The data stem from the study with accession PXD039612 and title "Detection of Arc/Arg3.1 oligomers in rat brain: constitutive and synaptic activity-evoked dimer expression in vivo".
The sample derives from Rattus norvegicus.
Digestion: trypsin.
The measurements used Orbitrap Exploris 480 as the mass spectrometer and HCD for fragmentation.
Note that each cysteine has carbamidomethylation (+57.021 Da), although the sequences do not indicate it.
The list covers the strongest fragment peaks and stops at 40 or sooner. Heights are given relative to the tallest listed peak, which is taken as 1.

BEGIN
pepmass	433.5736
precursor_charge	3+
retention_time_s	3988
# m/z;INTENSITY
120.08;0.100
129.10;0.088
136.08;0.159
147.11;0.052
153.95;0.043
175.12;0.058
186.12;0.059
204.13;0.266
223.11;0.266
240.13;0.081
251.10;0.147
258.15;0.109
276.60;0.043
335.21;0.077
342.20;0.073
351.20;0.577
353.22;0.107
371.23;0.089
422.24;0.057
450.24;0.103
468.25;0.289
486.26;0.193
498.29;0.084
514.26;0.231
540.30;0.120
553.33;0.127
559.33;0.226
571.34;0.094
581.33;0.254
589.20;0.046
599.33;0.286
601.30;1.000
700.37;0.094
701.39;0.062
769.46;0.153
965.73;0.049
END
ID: EKLDLVSYFGK
ID confidence: probable
PTMs: none
Calculated mass: 1297.6918 Da
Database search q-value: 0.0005
Measured neutral mass: 1297.699 Da
Order not shown by the fragments: E1-K2
Fragment annotation: 147.11: y1; 204.13: y2; 351.20: y3; 514.26: y4; 601.30: y5; 700.37: y6; 258.15: b2; 371.23: b3; 486.26: b4; 599.33: b5; 129.10: y1-H2O; 186.12: y2-H2O; 240.13: b2-H2O; 353.22: b3-H2O; 468.25: b4-H2O; 581.33: b5-H2O; 571.34: a5; 223.11: int. SY-CO; 251.10: int. SY; 120.08: immonium F; 136.08: immonium Y